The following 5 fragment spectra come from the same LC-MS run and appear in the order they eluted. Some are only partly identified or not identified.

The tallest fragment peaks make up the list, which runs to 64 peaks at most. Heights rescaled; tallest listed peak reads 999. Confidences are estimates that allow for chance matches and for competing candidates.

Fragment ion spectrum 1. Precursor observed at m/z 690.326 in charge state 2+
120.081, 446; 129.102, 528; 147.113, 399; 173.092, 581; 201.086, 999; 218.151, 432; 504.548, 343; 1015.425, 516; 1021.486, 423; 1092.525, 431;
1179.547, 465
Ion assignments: 147.113 y(1); 218.151 y(2); 1021.486 y(8); 1092.525 y(9); 1179.547 y(10); 201.086 b(2); 1015.425 b(9); 129.102 y(1)-H2O; 173.092 a(2); 120.081 immonium F
Best candidate: AESALETYQFAK, carrying a sodium ion in place of a proton (+21.982 Da) at an undetermined site, strong, 90%

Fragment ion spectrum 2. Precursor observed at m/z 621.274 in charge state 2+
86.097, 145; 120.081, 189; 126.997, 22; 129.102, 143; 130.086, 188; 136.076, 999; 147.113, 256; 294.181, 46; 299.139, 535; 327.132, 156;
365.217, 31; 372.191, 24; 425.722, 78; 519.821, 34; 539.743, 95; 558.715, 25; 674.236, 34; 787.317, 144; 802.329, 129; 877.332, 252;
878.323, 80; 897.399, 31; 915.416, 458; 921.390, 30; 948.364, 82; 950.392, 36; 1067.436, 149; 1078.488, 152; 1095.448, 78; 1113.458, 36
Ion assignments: 147.113 y(1); 294.181 y(2); 365.217 y(3); 802.329 y(7); 915.416 y(8); 1078.488 y(9); 539.743 y(9)²⁺; 327.132 b(2); 877.332 b(7); 948.364 b(8); 1095.448 b(9); 129.102 y(1)-H2O; 130.086 y(1)-NH3; 897.399 y(8)-H2O; 299.139 a(2); 1067.436 a(9); 86.097 immonium L/I; 120.081 immonium F; 136.076 immonium Y
Best candidate: YYLNEGDAFK and a sodium ion in place of a proton (+21.982 Da), position not fixed by the fragments, strong, 90%

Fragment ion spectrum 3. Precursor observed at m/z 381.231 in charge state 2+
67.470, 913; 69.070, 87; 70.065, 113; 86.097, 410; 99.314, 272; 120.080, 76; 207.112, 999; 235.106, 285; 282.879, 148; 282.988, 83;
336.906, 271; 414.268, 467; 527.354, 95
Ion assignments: 414.268 y(4); 527.354 y(5); 235.106 b(2); 207.112 a(2); 70.065 immonium P; 86.097 immonium L/I; 120.080 immonium F
Best candidate: SFLPGLK, weak, 45%; else something else, weak, 55%

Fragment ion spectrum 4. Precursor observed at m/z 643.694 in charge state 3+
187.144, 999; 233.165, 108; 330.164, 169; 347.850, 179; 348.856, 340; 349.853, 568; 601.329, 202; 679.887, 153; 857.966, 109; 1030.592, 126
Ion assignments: 601.329 y(5); 1030.592 y(9); 679.887 y(12)²⁺; 857.966 y(15)²⁺; 330.164 b(3); 187.144 a(2)
Best candidate: TLDLQSQLSITKPELSR, strong, 90%

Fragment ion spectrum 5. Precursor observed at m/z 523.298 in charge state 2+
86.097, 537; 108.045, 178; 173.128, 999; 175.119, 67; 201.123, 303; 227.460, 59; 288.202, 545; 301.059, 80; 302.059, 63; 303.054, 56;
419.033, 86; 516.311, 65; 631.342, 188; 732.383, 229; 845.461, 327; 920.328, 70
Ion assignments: 175.119 y(1); 288.202 y(2); 516.311 y(4); 631.342 y(5); 732.383 y(6); 845.461 y(7); 201.123 b(2); 173.128 a(2); 86.097 immonium L/I
Best candidate: SILTDLDIR, very strong, 99%

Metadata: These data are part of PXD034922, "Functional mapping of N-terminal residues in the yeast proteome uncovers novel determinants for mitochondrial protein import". This one is from Saccharomyces cerevisiae. Experimental condition: strain: BY4741; material: cells; genotype: MAK3-protein A tagged; treatment: bait Mak3p (NatC); extract: IgG affinity purification of translating ribosomes (sel-TRAP). The digestion used trypsin. Fragmentation was carried out by HCD, with Q Exactive as the instrument.